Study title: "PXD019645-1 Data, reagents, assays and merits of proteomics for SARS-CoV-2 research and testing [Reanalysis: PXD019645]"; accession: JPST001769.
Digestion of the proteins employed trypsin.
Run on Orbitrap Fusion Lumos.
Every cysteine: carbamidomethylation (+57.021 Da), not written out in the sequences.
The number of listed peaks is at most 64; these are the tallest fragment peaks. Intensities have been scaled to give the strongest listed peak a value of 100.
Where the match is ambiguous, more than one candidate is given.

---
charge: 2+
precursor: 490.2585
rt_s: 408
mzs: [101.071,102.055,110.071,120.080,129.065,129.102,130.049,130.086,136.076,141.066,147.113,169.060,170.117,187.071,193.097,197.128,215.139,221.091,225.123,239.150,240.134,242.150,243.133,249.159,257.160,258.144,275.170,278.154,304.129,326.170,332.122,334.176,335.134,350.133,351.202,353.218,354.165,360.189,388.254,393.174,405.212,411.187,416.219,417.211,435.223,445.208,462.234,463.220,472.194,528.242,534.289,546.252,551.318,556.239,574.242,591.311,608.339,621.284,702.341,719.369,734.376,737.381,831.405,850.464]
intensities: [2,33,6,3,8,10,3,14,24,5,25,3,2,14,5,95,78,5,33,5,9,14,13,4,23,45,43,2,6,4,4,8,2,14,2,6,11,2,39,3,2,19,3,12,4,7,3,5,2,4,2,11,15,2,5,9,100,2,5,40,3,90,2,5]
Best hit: ELEGYIQK (0.70) / ELEGYLQK (0.25)
Peaks accounted for for the leading candidate:
147.113  y1
275.170  y2
388.254  y3
551.318  y4
608.339  y5
737.381  y6
850.464  y7
243.133  b2
129.102  y1-H2O
130.086  y1-NH3
257.160  y2-H2O
258.144  y2-NH3
534.289  y4-NH3
591.311  y5-NH3
719.369  y6-H2O
360.189  y6-H2O++
225.123  b2-H2O
354.165  b3-H2O
411.187  b4-H2O
102.055  a1
215.139  a2
169.060  internal-EG-H2O
187.071  internal-EG
193.097  internal-GY-CO
221.091  internal-GY
242.150  internal-IQ
332.122  internal-EGY-H2O
334.176  internal-GYI
350.133  internal-EGY
405.212  internal-YIQ
462.234  internal-GYIQ
463.220  internal-LEGY
101.071  imm Q
136.076  imm Y